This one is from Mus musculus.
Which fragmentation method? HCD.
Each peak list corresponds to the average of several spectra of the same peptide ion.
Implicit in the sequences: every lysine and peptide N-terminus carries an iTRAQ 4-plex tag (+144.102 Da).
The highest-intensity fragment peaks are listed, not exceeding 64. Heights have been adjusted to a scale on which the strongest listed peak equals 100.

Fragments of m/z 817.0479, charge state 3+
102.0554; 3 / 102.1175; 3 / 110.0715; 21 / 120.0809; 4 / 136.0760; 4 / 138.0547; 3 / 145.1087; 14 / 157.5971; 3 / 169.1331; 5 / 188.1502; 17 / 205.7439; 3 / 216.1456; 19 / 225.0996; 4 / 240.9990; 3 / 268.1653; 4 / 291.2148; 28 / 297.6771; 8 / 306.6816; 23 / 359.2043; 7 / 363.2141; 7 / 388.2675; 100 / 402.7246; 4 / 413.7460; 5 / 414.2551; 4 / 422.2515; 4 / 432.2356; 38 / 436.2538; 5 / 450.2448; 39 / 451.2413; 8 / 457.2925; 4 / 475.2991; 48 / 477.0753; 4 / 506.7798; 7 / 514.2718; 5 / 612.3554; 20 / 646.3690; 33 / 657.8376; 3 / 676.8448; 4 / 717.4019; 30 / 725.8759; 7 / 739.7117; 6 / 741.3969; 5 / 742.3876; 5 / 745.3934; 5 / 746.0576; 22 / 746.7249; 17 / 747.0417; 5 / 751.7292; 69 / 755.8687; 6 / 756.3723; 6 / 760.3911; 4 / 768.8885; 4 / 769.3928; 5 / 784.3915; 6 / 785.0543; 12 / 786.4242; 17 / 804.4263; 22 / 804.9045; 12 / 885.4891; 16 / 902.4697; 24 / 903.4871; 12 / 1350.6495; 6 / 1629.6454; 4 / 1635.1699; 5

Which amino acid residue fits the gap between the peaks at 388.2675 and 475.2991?
The observed gap, 87.0316, agrees with the residue mass of serine (S), 87.0320.

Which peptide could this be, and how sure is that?
AFSPVASVES[Phospho]AS[Phospho]GETLHSPK
Conf.: 0.90

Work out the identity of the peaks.
291.2148 → y1
388.2675 → y2
475.2991 → y3
612.3554 → y4
306.6816 → y4^2
413.7460 → y6^2
506.7798 → y8^2
216.1456 → b1
363.2141 → b2
450.2448 → b3
646.3690 → b5
717.4019 → b6
804.4263 → b7
457.2925 → y3-H2O
297.6771 → y4-H2O^2
432.2356 → b3-H2O
786.4242 → b7-H2O
885.4891 → b8-H2O
188.1502 → a1
422.2515 → a3
784.3915 → precursor-H3PO4^3
225.0996 → int. HS
268.1653 → int. PVA
102.0554 → Imm-E
110.0715 → Imm-H
120.0809 → Imm-F
145.1087 → cleaved tag
414.2551 → y6^2+i
451.2413 → b3+i